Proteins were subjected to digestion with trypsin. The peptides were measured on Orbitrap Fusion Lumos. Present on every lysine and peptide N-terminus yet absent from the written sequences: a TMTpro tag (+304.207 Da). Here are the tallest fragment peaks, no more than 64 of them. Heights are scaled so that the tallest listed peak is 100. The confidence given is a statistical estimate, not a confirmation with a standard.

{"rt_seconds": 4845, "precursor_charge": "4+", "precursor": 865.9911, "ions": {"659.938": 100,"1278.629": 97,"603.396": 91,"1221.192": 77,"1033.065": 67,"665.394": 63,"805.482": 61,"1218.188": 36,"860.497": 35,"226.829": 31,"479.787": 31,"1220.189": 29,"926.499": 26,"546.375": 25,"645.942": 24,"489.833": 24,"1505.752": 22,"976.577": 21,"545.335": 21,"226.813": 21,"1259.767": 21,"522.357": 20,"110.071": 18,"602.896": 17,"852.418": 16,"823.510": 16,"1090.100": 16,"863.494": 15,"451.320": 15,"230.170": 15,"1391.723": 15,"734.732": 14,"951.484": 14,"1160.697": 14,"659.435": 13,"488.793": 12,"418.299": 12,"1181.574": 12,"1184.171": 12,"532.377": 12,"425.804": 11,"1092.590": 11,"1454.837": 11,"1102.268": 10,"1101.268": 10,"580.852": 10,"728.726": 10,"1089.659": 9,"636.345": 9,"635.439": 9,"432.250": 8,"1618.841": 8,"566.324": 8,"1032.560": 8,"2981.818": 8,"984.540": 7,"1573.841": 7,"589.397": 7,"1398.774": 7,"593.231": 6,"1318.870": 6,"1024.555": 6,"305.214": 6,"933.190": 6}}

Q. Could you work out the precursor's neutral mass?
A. 3459.935 Da, calculated as (m/z − 1.00728) × 4.

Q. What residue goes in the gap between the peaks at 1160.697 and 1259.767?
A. That is a gap of 99.070, so it matches valine (V) (residue mass 99.068).

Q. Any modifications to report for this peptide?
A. Negative.

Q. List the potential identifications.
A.
- GFGVPTLIAVHPENDPKGEGMAIAK (0.99)

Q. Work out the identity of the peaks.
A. 451.320 [y1] | 522.357 [y2] | 635.439 [y3] | 805.482 [y10++] | 984.540 [y13++] | 1033.065 [y14++] | 734.732 [y15+++] | 1398.774 [y21++] | 566.324 [b3] | 665.394 [b4] | 863.494 [b6] | 976.577 [b7] | 1089.659 [b8] | 1160.697 [b9] | 1259.767 [b10] | 926.499 [b15++] | 1024.555 [y14-NH3++] | 1092.590 [y15-H2O++] | 110.071 [imm H] | 305.214 [tag ion]
Probably mixed in: IKQINLPTEVSEAIYNR (3+), giving 636.345 [y5] | 852.418 [y7] | 951.484 [y8] | 1181.574 [y10] | 1278.629 [y11] | 1318.870 [b6] | 1391.723 [y12] | 1505.752 [y13] | 1618.841 [y14]